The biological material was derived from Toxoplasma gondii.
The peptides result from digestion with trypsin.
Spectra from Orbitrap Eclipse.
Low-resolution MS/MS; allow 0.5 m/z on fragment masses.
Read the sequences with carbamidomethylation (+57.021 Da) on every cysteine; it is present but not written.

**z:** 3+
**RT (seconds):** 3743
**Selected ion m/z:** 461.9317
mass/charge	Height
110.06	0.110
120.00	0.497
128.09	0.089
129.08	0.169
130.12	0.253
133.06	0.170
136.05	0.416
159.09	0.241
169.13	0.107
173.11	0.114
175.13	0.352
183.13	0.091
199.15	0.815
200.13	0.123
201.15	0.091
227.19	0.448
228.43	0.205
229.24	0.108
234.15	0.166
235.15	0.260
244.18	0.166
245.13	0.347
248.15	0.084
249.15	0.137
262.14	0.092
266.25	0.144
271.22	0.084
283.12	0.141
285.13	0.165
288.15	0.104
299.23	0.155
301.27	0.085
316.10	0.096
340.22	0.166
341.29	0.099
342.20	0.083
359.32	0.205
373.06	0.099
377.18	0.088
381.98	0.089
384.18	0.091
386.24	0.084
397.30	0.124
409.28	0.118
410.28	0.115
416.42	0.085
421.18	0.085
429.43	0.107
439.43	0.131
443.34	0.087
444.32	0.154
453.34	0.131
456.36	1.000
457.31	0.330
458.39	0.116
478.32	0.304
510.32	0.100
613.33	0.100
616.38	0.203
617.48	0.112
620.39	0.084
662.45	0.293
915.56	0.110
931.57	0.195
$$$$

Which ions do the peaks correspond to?
175.13 is y1, 199.15 is a2, 227.19 is b2, 288.15 is y2, 340.22 is b3, 359.32 is y3, 453.34 is b4, 456.36 is y4, 457.31 is y4 isotope, 616.38 is y5, 931.57 is y8

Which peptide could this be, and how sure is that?
- LIIISNNCPALR (0.99)

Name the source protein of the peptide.
Ribosomal protein RPL30 (RPL30, A0A125YGX9), residues 44 to 55.

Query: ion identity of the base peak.
That peak, m/z 456.36, is y4: the last 4 residues (PALR), charge 1+.

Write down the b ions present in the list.
b2, b3 and b4.

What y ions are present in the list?
y1, y2, y3, y4, y5 and y8.